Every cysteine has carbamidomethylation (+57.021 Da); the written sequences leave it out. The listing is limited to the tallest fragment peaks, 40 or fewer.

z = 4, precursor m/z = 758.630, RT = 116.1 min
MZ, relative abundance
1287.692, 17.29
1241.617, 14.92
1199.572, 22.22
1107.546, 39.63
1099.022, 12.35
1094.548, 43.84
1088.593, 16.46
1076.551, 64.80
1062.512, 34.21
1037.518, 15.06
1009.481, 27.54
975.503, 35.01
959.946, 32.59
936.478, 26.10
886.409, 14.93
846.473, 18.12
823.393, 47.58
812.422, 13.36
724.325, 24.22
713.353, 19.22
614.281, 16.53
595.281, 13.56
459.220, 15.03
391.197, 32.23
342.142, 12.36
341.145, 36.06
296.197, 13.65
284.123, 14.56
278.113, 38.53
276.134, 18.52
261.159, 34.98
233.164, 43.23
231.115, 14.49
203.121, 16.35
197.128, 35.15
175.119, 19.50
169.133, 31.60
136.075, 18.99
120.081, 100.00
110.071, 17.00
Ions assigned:
y1 +R	175.12
y5	614.28
y6 +V	713.35
y7 +V	812.42
y9 +SY	1062.51
y10 +H	1199.57
y15²⁺	886.41
y16²⁺ +F	959.95
y17²⁺ +V	1009.48
y19²⁺ +PV	1107.55
b2 +IF	261.16
y19-NH3²⁺	1099.02
a2	233.16
internal VP-CO	169.13
internal VP	197.13
internal VM-CO	203.12
internal VM	231.12
internal VPV	296.20
internal FVGS	391.20
immonium H	110.07
immonium F	120.08
immonium Y	136.08
Best candidate: IFVGSSQVPVVFENTDLHSYVVMNHGR - strong
Modifications: none
Molecular formula: C136H207N37O40S
Calculated monoisotopic mass: 3030.5022 Da
Share of listed intensity explained: 56%
From protein: Nidogen-1 (Nid1, P10493)
Protein positions: 440-466
Taxon: Mus musculus
Measured neutral mass: 3030.491 Da
Stretches of unproven order: I1-F2, V3-V8, P9-V10, E13-L17, S19-Y20, M23-G26
Probably mixed in: AGFFGTIVEYGAER [z=2] - b3 276.13, y5 595.28, y6 724.33, y7 823.39, y8 936.48, y9 1037.52, y10 1094.55, y11 1241.62

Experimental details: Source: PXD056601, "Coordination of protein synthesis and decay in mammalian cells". Sample species: Mus musculus. The protease used was trypsin. The instrument was Orbitrap Exploris 480, and the fragmentation method was HCD.